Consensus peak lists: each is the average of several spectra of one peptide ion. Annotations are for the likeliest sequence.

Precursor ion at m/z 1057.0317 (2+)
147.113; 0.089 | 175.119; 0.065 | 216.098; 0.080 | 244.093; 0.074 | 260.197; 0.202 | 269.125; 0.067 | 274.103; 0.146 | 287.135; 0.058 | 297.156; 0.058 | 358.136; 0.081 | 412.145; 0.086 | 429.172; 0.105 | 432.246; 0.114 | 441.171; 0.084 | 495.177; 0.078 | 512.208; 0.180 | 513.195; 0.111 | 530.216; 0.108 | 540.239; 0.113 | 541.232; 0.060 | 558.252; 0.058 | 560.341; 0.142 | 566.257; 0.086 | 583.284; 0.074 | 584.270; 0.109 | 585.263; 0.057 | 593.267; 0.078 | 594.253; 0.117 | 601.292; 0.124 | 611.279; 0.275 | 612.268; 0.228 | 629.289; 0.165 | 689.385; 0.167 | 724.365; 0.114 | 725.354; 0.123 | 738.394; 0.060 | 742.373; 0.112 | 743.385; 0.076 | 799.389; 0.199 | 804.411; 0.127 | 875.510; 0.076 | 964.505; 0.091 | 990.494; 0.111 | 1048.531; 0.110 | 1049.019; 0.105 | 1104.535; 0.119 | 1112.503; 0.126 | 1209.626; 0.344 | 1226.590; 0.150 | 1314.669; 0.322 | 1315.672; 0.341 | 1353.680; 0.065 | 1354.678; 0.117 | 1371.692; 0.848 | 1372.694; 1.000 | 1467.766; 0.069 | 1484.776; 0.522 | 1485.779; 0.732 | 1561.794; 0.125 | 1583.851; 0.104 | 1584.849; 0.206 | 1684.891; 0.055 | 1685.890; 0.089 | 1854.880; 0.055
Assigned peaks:
y1	147.113
a3	216.098
b3	244.093
y2	260.197
int ANT-H2O	269.125
int ANT	287.135
int N[+0.9840]GAN	358.136
b5-NH3	412.145
b5	429.172
y4	432.246
b6-H2O	512.208
b6-NH3	513.195
b6	530.216
y5	560.341
a7	601.292
b7-H2O	611.279
b7-NH3	612.268
b7	629.289
y6	689.385
b8-H2O	724.365
b8-NH3	725.354
b8	742.373
b8 M+1	743.385
b9	799.389
y7	804.411
y8	990.494
y9	1104.535
y11	1314.669
y11 M+1	1315.672
y12-H2O	1353.680
y12	1371.692
y12 M+1	1372.694
y13	1484.776
y13 M+1	1485.779
y14	1583.851
y15	1684.891
y15 M+1	1685.890
Best candidate: AN[+0.9840]GANTVIGPLNWDEKGDLK - very strong, 98%
Modified residues: deamidation on N2
Monoisotopic mass: 2112.0487 Da
Bonds covered: 14 of 19
Taxon: Escherichia coli
Order not fixed by the main ion series: A1-G3, A4-N5, P10-L11, G17-D18

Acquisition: The sample was prepared from Escherichia coli. Precursors were fragmented using HCD.